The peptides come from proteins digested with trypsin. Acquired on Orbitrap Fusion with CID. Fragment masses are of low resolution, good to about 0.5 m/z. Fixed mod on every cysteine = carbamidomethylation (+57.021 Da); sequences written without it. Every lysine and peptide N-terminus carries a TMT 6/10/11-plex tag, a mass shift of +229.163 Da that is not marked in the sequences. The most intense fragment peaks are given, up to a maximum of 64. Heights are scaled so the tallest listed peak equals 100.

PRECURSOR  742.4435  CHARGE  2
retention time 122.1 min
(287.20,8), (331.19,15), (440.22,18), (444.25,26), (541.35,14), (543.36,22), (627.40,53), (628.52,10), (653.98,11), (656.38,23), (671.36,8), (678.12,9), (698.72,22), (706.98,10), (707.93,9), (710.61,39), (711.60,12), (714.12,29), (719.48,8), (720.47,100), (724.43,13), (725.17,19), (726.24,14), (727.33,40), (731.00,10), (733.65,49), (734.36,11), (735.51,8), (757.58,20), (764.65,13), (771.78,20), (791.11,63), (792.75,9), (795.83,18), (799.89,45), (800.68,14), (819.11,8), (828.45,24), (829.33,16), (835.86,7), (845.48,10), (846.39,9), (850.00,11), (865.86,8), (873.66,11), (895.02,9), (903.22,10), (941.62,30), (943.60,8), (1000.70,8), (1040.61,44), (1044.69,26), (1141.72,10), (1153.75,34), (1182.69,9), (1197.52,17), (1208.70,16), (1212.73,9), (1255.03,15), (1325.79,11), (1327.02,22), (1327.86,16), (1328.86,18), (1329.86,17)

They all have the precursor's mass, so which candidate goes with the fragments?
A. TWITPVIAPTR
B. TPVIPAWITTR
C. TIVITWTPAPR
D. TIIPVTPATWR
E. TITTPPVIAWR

It's C: TIVITWTPAPR. Matching the b and y ions to the spectrum gives 8 for A, 3 for B, 16 for C, 6 for D and 4 for E.

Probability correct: 99%
Annotation: 440.22 -> y4 | 541.35 -> y5 | 727.33 -> y6 | 828.45 -> y7 | 941.62 -> y8 | 1040.61 -> y9 | 1153.75 -> y10 | 331.19 -> b1 | 444.25 -> b2 | 543.36 -> b3 | 656.38 -> b4 | 757.58 -> b5 | 943.60 -> b6 | 1044.69 -> b7 | 1141.72 -> b8 | 1212.73 -> b9 | 733.65 -> precursor-H2O^2+ | 829.33 -> y7 isotope